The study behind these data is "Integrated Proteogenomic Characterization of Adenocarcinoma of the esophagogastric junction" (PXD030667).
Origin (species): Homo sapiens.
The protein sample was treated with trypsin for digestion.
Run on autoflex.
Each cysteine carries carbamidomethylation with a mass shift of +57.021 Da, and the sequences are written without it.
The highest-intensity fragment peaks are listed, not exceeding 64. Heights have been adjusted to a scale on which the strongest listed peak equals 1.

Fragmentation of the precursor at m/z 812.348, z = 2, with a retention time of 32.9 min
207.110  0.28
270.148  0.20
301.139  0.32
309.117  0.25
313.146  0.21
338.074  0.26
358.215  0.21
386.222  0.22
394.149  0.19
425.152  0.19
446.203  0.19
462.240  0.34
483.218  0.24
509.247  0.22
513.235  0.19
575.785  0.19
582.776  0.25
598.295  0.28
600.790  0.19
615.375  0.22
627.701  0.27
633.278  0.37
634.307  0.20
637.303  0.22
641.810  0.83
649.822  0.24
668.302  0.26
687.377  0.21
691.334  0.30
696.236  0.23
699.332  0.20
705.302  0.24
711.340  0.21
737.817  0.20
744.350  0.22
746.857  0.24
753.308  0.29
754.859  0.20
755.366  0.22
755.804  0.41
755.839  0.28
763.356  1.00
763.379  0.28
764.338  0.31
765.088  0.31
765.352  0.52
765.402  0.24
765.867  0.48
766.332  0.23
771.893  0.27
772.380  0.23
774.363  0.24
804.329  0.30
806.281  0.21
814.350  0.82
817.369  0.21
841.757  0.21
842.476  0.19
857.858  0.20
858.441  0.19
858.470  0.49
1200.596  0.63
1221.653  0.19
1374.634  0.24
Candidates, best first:
1. DQT[Phospho]PDENEEVIVR (prob. 90%)
Elemental formula: C63H103N18O30P; Explained intensity: 14%; Backbone bonds with an ion: 2 of 12; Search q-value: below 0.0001; Organism: Homo sapiens; Neutral mass: 1622.681 Da; Stretches of unproven order: D1-E6, N7-E8, E9-R13
Peak identities: y5 = 615.38; y7 = 858.47; y11-H3PO4^2+ = 641.81; precursor-H3PO4^2+ = 763.36